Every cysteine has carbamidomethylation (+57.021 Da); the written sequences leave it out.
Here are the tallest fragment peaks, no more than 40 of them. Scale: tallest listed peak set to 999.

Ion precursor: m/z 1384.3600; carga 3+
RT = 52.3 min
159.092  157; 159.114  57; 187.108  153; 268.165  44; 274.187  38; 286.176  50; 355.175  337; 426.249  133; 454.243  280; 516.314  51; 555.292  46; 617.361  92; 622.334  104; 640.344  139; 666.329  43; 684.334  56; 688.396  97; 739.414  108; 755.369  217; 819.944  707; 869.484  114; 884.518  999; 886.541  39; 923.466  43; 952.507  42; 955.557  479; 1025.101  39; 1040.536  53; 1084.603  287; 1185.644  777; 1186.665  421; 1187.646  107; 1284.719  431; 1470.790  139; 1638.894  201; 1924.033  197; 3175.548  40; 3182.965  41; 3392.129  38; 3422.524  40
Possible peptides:
1) RAETQPMAPHCPAGRADGAPRSVVPAWVTEAPVATLEVR	highly likely, 90%
Modifications: only the fixed ones
Mass error: -8.9 ppm
Share of listed intensity explained: 78%
Cleavages seen: 13 of 38
Species: Homo sapiens
Observed mass: 4150.058 Da
Stretches of unproven order: R1-R21, S22-V23, P25-A26, P32-V33, L36-E37, V38-R39
What each peak is:
ion	m/z
y2	274.187
y4	516.314
y5	617.361
y6	688.396
y8	884.518
y9	955.557
y10	1084.603
y11	1185.644
y12	1284.719
y13	1470.790
y15	1638.894
y15^2	819.944
y16^2	869.484
y18	1924.033
internal SV-CO	159.114
internal SV	187.108
internal VPA	268.165
internal SVV	286.176
internal PAW	355.175
internal VPAW	454.243
internal PAWVT	555.292
internal PAWVTE	684.334
imm W	159.092

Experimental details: The sample was taken from Homo sapiens. MS/MS fragmentation: HCD.